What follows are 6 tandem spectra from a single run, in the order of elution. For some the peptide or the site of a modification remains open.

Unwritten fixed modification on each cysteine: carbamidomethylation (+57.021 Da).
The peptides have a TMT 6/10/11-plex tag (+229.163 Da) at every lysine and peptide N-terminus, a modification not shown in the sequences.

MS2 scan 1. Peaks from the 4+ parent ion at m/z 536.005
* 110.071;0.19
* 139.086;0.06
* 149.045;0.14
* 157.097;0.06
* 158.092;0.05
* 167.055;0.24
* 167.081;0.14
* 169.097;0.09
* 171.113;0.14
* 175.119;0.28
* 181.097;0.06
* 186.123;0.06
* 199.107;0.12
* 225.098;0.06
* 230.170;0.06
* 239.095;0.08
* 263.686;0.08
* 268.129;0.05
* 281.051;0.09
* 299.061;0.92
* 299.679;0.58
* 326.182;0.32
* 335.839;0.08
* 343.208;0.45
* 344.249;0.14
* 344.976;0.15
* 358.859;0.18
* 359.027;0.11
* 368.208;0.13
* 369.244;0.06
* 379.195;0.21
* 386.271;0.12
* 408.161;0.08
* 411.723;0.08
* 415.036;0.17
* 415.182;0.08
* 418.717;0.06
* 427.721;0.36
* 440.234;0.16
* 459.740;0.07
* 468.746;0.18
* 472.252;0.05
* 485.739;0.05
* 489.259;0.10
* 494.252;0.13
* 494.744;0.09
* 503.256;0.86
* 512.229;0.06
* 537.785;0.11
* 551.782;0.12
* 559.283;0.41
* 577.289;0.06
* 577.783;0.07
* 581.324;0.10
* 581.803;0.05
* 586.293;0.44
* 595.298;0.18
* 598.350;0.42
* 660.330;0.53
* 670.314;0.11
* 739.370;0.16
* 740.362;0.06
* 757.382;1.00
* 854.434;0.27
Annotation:
110.071,Imm-H
158.092,y1-17
169.097,int PA
171.113,int PT-28
175.119,y1
181.097,int PT-18
199.107,int PT
225.098,int HS
230.170,whole tag
299.679,b3^2
326.182,y3-17
343.208,y3
368.208,b4^2
379.195,y7^2
386.271,b1
411.723,b5^2
415.182,int PTSE
418.717,y8-18^2
427.721,y8^2
440.234,b6^2
459.740,b7-18^2
468.746,b7^2
472.252,y4
503.256,b8-98^2
551.782,b9-98^2
559.283,y5
581.324,b3-17
595.298,b10-98^2
598.350,b3
660.330,y6
739.370,y7-18
740.362,y7-17
757.382,y7
854.434,y8
Match: RPDHSGGS(+79.97)PSPPTSEPAR 95%
Formula: C83[13C]4H139N27[15N]O33P

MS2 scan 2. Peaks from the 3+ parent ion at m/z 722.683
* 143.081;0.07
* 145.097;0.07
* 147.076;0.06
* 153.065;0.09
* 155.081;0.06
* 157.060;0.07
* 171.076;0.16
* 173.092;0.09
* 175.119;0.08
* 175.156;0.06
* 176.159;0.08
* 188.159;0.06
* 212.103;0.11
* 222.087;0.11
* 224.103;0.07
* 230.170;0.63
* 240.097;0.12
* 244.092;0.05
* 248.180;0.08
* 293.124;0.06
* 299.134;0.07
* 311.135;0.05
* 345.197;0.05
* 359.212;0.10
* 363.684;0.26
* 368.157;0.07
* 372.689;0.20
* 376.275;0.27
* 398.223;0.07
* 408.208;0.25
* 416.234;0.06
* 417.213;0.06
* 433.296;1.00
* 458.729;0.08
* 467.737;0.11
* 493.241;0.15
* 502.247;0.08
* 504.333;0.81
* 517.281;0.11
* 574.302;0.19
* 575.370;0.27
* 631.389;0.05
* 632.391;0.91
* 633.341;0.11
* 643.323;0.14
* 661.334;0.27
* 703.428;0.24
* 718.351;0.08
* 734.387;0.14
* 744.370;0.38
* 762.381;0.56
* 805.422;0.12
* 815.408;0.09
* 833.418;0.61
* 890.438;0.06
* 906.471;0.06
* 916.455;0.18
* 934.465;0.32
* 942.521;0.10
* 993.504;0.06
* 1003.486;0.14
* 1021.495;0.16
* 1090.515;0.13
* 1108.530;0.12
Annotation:
143.081,int AA
145.097,int TA-28
155.081,int TA-18
173.092,int TA
230.170,whole tag
359.212,b1
376.275,y1
398.223,b2-18
416.234,b2
433.296,y2
504.333,y3
517.281,b3
574.302,b4
575.370,y4
632.391,y5
633.341,a5
643.323,b5-18
661.334,b5
703.428,y6
734.387,a6
744.370,b6-18
762.381,b6
805.422,a7
815.408,b7-18
833.418,b7
906.471,a8
916.455,b8-18
934.465,b8
993.504,a9
1003.486,b9-18
1021.495,b9
1090.515,b10-18
1108.530,b10
Match: EGTGSTATSSSS(+79.97)TAGAAGK 50% or EGTGSTATSSS(+79.97)STAGAAGK 20% or EGTGSTATSSSST(+79.97)AGAAGK 20%

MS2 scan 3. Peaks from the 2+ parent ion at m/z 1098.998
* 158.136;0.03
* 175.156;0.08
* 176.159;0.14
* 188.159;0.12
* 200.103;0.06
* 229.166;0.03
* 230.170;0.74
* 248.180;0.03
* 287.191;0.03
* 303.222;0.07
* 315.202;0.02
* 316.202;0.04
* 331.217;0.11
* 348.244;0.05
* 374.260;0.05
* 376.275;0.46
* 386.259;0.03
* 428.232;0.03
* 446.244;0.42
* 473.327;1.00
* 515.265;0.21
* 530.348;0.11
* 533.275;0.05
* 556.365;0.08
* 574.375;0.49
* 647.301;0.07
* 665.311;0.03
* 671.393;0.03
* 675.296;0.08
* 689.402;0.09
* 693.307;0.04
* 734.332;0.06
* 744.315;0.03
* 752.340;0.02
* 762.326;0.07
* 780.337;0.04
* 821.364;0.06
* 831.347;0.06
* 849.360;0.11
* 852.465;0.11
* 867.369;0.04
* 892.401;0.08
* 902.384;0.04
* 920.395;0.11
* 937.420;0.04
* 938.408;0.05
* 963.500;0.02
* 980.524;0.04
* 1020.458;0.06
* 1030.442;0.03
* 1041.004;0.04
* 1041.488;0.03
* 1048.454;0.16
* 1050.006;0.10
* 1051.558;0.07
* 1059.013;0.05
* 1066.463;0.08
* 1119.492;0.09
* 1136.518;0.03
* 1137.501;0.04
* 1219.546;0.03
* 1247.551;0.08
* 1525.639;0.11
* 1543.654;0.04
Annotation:
200.103,int AQ
230.170,whole tag
303.222,a1
331.217,b1
376.275,y1
428.232,b2-18
446.244,b2
473.327,y2
515.265,b3-18
533.275,b3
556.365,y3-18
574.375,y3
665.311,a4
671.393,y4-18
675.296,b4-18
689.402,y4
693.307,b4
752.340,a5
762.326,b5-18
780.337,b5
849.360,b6-98
852.465,y5
867.369,y13-18^2
920.395,b7-98
963.500,y6-17
980.524,y6
1048.454,b8-98
1050.006,p-98^2
1051.558,y7
1119.492,b9-98
1247.551,b10-98
1525.639,b12-98
Match: TDSCSS(+79.97)AQAQYDTPK 95% or TDSCS(+79.97)SAQAQYDTPK 5%
Formula: C82[13C]8H144N21[15N]2O36PS

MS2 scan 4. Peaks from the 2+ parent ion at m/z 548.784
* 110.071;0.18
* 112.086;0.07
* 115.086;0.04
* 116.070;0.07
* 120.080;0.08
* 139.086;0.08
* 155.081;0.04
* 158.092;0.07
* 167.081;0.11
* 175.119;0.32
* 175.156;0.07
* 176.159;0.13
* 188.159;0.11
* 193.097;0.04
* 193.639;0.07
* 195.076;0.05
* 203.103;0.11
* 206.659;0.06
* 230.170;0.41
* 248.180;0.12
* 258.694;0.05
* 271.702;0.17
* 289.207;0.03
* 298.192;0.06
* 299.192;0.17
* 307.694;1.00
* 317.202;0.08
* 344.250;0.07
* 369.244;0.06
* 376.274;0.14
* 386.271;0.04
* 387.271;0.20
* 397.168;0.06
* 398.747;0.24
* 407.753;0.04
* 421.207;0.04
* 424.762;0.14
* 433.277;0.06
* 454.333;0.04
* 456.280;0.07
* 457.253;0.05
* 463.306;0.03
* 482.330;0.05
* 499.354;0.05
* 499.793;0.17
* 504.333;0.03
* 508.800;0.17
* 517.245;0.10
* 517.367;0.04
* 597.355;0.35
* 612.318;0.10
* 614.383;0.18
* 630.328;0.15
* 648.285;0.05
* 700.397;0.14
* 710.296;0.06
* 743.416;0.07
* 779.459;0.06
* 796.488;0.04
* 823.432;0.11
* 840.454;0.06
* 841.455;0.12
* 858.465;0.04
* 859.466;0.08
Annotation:
112.086,Imm-R-17
158.092,y1-17
175.119,y1
230.170,whole tag
387.271,y3
397.168,b1
499.793,p-98^2
612.318,b4-98
700.397,y6
710.296,b4
Match: S(+79.97)PTDLVR 95%
Formula: C41[13C]4H79N11[15N]O17P
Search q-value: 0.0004

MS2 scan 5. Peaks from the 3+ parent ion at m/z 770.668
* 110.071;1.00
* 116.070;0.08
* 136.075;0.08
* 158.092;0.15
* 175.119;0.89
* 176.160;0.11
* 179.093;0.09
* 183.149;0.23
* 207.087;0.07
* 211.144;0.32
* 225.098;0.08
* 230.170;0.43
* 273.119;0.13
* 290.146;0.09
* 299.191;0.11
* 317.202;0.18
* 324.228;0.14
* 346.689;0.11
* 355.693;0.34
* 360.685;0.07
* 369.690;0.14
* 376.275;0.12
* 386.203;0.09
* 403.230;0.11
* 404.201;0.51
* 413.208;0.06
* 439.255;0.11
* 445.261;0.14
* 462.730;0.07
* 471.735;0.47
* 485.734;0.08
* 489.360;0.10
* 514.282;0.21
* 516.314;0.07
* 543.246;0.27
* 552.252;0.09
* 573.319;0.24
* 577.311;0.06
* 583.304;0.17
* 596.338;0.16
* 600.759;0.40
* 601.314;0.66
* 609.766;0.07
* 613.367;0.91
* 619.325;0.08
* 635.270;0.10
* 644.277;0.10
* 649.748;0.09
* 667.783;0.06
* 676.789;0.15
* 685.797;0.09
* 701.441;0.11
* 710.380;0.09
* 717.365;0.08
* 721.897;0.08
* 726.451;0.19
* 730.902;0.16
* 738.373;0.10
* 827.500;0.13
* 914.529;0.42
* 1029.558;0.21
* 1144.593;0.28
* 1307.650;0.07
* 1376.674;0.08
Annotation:
110.071,Imm-H
136.075,Imm-Y
158.092,y1-17
175.119,y1
183.149,int LP-28
207.087,int SH-18
211.144,int LP
225.098,int SH
230.170,whole tag
273.119,y2-17
290.146,y2
317.202,b1
324.228,int LPL
369.690,b5-98^2
386.203,y3-17
403.230,y3
439.255,int PLID
445.261,b2
514.282,b3-98
516.314,y4
596.338,y5-17
601.314,b4-98
613.367,y5
649.748,b9-98^2
726.451,y6
738.373,b5-98
827.500,y7
914.529,y8
1029.558,y9
1144.593,y10
1307.650,y11
1376.674,y12-98
Match: SQS(+79.97)SHS(+79.97)YDDSTLPLIDR 75% or SQSS(+79.97)HS(+79.97)YDDSTLPLIDR 15% or SQS(+79.97)SHSY(+79.97)DDSTLPLIDR 5%

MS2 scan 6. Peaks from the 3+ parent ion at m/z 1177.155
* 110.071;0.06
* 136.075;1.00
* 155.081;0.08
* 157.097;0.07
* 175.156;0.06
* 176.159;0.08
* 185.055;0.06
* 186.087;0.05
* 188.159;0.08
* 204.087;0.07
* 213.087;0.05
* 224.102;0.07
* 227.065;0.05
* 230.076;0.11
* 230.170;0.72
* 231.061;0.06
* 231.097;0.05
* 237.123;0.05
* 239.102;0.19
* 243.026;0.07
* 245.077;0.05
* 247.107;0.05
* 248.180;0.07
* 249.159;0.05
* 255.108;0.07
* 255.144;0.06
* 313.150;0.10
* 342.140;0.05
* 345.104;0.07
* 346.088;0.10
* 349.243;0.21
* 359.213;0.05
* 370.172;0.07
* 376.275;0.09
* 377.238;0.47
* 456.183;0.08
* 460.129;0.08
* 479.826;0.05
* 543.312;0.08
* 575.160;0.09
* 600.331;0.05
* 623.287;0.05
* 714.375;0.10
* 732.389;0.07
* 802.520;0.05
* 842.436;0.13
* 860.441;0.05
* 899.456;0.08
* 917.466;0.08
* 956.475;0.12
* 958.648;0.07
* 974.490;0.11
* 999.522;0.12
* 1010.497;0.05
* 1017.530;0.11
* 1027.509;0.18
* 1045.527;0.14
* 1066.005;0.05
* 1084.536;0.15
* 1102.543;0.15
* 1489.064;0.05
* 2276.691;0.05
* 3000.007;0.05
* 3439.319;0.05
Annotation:
136.075,Imm-Y
155.081,int GP
186.087,int QG
227.065,int ED-18
230.076,int DN
230.170,whole tag
231.061,int DD
239.102,y2
245.077,int ED
313.150,int PSQ
345.104,int DND
346.088,int DDD
349.243,a1
370.172,int GPSQ
377.238,b1
460.129,int DNDD
543.312,b3-18
600.331,b4-18
714.375,b5-18
732.389,b5
842.436,b6-18
860.441,b6
899.456,b7-18
917.466,b7
956.475,b8-18
974.490,b8
1017.530,a9
1027.509,b9-18
1045.527,b9
1084.536,b10-18
1102.543,b10
Match: FPSGNQGGAGPSQGSGGGTGGSVYT(+79.97)EDNDDDLYG 30% or FPSGNQGGAGPSQGSGGGTGGS(+79.97)VYTEDNDDDLYG 10% or FPSGNQGGAGPS(+79.97)QGSGGGTGGSVYTEDNDDDLYG 5% or FPSGNQGGAGPSQGSGGGT(+79.97)GGSVYTEDNDDDLYG 5% or other 50%

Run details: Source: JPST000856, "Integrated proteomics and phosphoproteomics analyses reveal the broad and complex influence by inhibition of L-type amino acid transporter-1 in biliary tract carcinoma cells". Sample: Homo sapiens. Experimental condition: strain: KKU-213; material: biliary tract cancer cells; extract: IMAC phosphopeptide enrichment. Digestion: trypsin. The mass spectrometer was Q Exactive.